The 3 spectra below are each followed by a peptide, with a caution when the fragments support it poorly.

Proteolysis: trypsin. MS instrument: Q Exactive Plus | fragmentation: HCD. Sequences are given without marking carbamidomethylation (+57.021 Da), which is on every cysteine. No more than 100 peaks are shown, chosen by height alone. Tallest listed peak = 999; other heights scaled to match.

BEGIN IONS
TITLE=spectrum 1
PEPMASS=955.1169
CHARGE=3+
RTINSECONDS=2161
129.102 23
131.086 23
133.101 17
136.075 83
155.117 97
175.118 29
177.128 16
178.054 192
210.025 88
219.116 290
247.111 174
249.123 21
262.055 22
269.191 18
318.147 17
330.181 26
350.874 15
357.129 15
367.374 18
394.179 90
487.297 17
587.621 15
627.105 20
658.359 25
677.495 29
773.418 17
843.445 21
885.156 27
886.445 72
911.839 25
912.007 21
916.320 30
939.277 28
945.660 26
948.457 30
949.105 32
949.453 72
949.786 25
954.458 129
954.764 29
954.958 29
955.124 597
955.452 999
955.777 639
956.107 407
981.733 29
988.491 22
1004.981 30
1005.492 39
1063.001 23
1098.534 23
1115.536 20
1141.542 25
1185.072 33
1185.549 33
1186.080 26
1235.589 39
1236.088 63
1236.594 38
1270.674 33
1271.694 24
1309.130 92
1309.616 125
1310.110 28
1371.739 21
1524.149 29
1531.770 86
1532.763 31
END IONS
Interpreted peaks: 175.12 -> y1 +R | 487.30 -> y4 +SPK | 658.36 -> y6 +GN | 886.45 -> y8 +NN | 1270.67 -> y12 | 1371.74 -> y13 +T | 1531.77 -> y14 +C | 1004.98 -> y19++ | 1141.54 -> y22++ +SAD | 1185.07 -> y23++ +S | 1235.59 -> y24++ +T | 1309.13 -> y25++ +F | 247.11 -> b2 +M(+15.99)V | 394.18 -> b3 +F | 330.18 -> b3-CH4SO | 219.12 -> a2 | 949.11 -> parent-H2O+++ | 949.45 -> parent-NH3+++ | 249.12 -> int FT | 136.08 -> immonium Y | 949.79 -> parent-NH3+++ iso1 | 1236.09 -> y24++ iso1 | 1236.59 -> y24++ iso2 | 1532.76 -> y14 iso1
Peptide: M(+15.99)VFTSSADGGSYICTGTLLNNGNSPKR
Assignment confidence: high, 90%
Chemical formula: C119H191N35O43S2 | Matched intensity: 26% | Backbone bonds with an ion: 12 of 26 | Neutral mass: 2862.329 Da

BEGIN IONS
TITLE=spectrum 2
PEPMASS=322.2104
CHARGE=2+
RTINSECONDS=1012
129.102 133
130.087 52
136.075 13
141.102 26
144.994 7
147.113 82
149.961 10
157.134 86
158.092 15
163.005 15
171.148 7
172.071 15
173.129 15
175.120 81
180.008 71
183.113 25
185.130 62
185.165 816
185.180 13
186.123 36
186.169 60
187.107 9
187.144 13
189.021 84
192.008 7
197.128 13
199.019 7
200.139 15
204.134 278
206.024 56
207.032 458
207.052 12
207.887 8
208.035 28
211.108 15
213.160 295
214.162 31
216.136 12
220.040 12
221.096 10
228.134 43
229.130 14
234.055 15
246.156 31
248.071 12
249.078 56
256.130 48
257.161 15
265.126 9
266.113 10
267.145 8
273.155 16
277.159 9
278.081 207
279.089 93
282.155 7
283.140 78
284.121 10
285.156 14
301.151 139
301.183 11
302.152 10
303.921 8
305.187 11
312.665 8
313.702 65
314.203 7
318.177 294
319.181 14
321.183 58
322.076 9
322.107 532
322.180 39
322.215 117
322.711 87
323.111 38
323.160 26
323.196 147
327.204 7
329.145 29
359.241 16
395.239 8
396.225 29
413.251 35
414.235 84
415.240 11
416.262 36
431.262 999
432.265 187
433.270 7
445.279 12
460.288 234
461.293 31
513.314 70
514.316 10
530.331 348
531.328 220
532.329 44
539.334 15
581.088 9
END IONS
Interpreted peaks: 147.11 -> y1 +K | 204.13 -> y2 +G | 431.26 -> y5 +VAG | 216.14 -> y5++ | 213.16 -> b2 +VL | 129.10 -> y1-H2O | 130.09 -> y1-NH3 | 186.12 -> y2-H2O | 187.11 -> y2-NH3 | 414.24 -> y5-NH3 | 185.17 -> a2 | 228.13 -> int VAG | 285.16 -> int VAGG | 186.17 -> a2 iso1 | 214.16 -> b2 iso1 | 415.24 -> y5-NH3 iso1 | 432.27 -> y5 iso1 | 433.27 -> y5 iso2
Peptide: VLVAGGK
Assignment confidence: low, 45%
Neutral mass: 642.406 Da

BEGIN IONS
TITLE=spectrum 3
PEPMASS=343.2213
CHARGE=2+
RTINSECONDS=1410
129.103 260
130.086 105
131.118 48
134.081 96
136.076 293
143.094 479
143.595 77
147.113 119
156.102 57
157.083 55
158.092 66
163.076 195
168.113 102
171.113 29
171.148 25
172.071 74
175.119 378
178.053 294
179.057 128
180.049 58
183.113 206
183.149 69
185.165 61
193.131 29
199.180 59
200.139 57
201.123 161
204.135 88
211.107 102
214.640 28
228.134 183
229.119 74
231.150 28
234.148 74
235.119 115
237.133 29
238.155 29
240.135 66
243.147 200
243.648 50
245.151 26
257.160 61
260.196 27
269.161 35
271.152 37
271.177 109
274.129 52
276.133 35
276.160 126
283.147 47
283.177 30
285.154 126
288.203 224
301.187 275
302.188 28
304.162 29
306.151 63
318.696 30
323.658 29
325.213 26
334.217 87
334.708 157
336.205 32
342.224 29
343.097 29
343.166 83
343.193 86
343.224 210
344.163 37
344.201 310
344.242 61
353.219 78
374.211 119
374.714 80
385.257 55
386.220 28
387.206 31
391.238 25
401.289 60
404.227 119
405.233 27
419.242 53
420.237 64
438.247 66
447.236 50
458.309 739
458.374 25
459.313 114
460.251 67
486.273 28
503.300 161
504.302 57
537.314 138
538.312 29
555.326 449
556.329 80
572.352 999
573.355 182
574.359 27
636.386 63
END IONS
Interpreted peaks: nothing assigned
Peptide: unknown
Neutral mass: 684.428 Da